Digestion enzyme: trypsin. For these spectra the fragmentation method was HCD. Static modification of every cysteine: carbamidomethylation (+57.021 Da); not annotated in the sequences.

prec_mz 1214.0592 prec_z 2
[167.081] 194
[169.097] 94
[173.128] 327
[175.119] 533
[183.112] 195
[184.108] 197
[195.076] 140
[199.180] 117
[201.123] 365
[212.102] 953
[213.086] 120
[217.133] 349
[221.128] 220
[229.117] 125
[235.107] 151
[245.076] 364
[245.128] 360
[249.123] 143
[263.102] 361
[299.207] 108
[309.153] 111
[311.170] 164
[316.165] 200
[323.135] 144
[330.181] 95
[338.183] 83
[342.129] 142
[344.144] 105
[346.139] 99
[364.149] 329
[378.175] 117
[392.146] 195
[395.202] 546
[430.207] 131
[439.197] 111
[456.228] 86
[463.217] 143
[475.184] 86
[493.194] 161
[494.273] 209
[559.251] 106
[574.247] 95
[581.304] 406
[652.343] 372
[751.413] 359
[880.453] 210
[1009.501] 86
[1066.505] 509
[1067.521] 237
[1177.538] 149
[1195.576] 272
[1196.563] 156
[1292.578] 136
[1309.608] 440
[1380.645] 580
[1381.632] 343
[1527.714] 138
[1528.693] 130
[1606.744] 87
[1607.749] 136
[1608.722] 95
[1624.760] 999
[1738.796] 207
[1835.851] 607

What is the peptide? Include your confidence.
VTFDEPNPFANEGEEVASVGYR 0.99

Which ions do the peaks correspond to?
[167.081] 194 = unknown
[169.097] 94 = unknown
[173.128] 327 = a2
[175.119] 533 = y1
[183.112] 195 = b2-18
[184.108] 197 = int PN-28
[195.076] 140 = unknown
[199.180] 117 = unknown
[201.123] 365 = b2
[212.102] 953 = int PN
[213.086] 120 = unknown
[217.133] 349 = int PF-28
[221.128] 220 = int TF-28
[229.117] 125 = int EV
[235.107] 151 = int FD-28
[245.076] 364 = int DE
[245.128] 360 = int PF
[249.123] 143 = int TF
[263.102] 361 = int FD
[299.207] 108 = unknown
[309.153] 111 = int PNP
[311.170] 164 = unknown
[316.165] 200 = int PFA
[323.135] 144 = unknown
[330.181] 95 = b3-18
[338.183] 83 = y2
[342.129] 142 = int DEP
[344.144] 105 = unknown
[346.139] 99 = int TFD-18
[364.149] 329 = int TFD
[378.175] 117 = y3-17
[392.146] 195 = int FDE
[395.202] 546 = y3
[430.207] 131 = int NPFA
[439.197] 111 = unknown
[456.228] 86 = unknown
[463.217] 143 = b4
[475.184] 86 = unknown
[493.194] 161 = int TFDE
[494.273] 209 = y4
[559.251] 106 = int PFANE
[574.247] 95 = b5-18
[581.304] 406 = y5
[652.343] 372 = y6
[751.413] 359 = y7
[880.453] 210 = y8
[1009.501] 86 = y9
[1066.505] 509 = y10
[1067.521] 237 = unknown
[1177.538] 149 = y11-18
[1195.576] 272 = y11
[1196.563] 156 = unknown
[1292.578] 136 = y12-17
[1309.608] 440 = y12
[1380.645] 580 = y13
[1381.632] 343 = unknown
[1527.714] 138 = y14
[1528.693] 130 = unknown
[1606.744] 87 = y15-18
[1607.749] 136 = y15-17
[1608.722] 95 = unknown
[1624.760] 999 = y15
[1738.796] 207 = y16
[1835.851] 607 = y17

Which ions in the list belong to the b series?
b2 and b4.

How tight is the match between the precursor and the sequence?
By calculation the m/z is 1214.0586, which means an error of +0.5 ppm.